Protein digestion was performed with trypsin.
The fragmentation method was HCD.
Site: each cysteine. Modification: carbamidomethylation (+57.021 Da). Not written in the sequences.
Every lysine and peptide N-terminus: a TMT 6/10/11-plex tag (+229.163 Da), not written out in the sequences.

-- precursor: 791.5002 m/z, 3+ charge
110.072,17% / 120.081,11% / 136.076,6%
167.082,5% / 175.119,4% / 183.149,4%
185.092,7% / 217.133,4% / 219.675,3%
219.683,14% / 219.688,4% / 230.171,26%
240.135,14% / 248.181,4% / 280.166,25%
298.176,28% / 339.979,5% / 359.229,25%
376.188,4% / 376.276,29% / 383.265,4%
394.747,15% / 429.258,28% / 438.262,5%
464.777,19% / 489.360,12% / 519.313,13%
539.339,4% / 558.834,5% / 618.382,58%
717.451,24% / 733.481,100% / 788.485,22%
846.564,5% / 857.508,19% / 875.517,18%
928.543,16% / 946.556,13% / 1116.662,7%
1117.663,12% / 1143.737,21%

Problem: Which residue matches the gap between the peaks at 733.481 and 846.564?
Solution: The gap comes to 113.083. The residue that fits is leucine or isoleucine (L/I), residue mass 113.084.

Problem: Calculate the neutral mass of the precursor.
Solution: (m/z − 1.00728) × 3 = 2371.479 Da.

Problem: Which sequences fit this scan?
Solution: AFAVVASALGIPSLLPFLK
How sure: almost certain, 99%
Alternatives: none close

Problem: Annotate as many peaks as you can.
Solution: 120.081 is F immonium, 167.082 is int. PS-H2O, 185.092 is int. PS, 230.171 is intact tag, 280.166 is int. IPS-H2O, 298.176 is int. IPS, 376.276 is y1, 489.360 is y2, 519.313 is b3, 618.382 is b4, 717.451 is b5, 733.481 is y4, 788.485 is b6, 846.564 is y5, 857.508 is b7-H2O, 875.517 is b7, 928.543 is b8-H2O, 946.556 is b8, 1116.662 is b10, 1143.737 is y8

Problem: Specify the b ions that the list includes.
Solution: b3, b4, b5, b6, b7, b8 and b10.

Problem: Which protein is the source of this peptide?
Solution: Splicing factor 3B subunit 1 (SF3B1, O75533), residues 631 to 649.

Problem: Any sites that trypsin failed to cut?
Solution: No.